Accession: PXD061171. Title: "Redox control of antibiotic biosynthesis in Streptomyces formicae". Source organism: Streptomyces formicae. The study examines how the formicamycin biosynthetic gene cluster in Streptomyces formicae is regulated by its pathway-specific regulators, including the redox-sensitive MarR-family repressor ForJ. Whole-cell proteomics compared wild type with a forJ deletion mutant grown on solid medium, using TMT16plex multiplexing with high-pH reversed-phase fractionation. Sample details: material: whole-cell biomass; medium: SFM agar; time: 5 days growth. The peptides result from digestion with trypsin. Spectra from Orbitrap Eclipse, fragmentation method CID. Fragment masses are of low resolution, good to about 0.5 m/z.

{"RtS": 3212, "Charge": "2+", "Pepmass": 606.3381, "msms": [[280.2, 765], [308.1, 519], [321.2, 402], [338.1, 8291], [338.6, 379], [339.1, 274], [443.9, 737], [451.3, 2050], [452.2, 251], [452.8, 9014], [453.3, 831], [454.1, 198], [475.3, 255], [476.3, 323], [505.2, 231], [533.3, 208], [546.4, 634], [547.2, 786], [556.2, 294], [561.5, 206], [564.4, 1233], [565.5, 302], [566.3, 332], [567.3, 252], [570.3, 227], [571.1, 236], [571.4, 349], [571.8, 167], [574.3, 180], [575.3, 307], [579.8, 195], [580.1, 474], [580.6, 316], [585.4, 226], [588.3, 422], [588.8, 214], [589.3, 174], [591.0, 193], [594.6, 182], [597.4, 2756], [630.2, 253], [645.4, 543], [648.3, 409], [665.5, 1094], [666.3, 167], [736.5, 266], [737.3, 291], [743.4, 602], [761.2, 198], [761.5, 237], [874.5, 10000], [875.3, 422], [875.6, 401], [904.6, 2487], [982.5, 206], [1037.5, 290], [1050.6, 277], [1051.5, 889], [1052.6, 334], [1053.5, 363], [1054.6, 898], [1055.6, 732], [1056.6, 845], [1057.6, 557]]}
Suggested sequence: (tmtpro)-GIAVGGDYR
Certainty: 99%
Mods: a TMTpro tag on the N-terminus; Elemental formula: C47[13C]7H87N13[15N]2O16; Mass error: -1.2 ppm; Matched intensity: 43%; Bonds covered: 6 of 8; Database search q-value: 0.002; Observed mass: 1210.662 Da; Peptide ends: one end was not made by the enzyme; Stretches of unproven order: G1-I2
Labelled peaks: 321.2 is y2-NH3 | 338.1 is y2 | 453.3 is y3 | 454.1 is y3 M+1 | 475.3 is b2 | 546.4 is b3 | 597.4 is precursor-H2O++ | 645.4 is b4 | 648.3 is y6-H2O | 737.3 is y7 | 874.5 is b7 | 1037.5 is b8